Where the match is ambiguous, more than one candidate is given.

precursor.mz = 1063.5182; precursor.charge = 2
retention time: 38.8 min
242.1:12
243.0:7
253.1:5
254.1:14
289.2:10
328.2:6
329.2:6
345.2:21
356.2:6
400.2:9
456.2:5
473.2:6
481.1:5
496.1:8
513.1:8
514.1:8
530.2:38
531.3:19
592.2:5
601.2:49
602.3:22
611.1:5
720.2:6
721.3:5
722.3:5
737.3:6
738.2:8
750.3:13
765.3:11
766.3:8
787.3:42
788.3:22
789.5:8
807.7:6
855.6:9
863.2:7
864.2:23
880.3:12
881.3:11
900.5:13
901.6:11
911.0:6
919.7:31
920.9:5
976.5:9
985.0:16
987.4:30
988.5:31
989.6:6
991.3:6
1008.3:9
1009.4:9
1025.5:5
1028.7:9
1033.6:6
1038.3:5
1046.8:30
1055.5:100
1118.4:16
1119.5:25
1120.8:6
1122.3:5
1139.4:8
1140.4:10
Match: ASLQNNHDQMSLWAGQGIR
Certainty: firm
Alternatives: nothing close
Mods: none; Chemical formula: C89H140N30O29S; Mass error: +4.5 ppm; Share of listed intensity explained: 60%; Protein: Probable nitronate monooxygenase (yrpB, O05413); Location: 307-325; Taxon: Bacillus subtilis; Precursor neutral mass: 2125.022 Da; Order taken from the database: A1-Q4, N6-H7
Peak identities:
* 345.2 = y3
* 473.2 = y4
* 530.2 = y5
* 601.2 = y6
* 787.3 = y7
* 900.5 = y8
* 987.4 = y9
* 1118.4 = y10
* 400.2 = b4
* 514.1 = b5
* 765.3 = b7
* 880.3 = b8
* 1008.3 = b9
* 1139.4 = b10
* 919.7 = b17++
* 976.5 = b18++
* 328.2 = y3-NH3
* 456.2 = y4-NH3
* 513.1 = y5-NH3
* 254.1 = b3-H2O
* 496.1 = b5-H2O
* 611.1 = b6-NH3
* 863.2 = b8-NH3
* 991.3 = b9-NH3
* 1122.3 = b10-NH3
* 737.3 = a7
* 1055.5 = precursor-NH3++
* 602.3 = y6 iso1
* 788.3 = y7 iso1

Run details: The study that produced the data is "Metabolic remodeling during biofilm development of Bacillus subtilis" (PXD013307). In terms of species, the sample is from Bacillus subtilis subsp. subtilis NCIB 3610 = ATCC 6051 = DSM 10. Experimental condition: strain: NCIB 3610; material: pellicle biofilm cells; time: 32 h. Protein cleavage by trypsin. The method of fragmentation was HCD. Expect fragment mass errors of up to 0.5 m/z.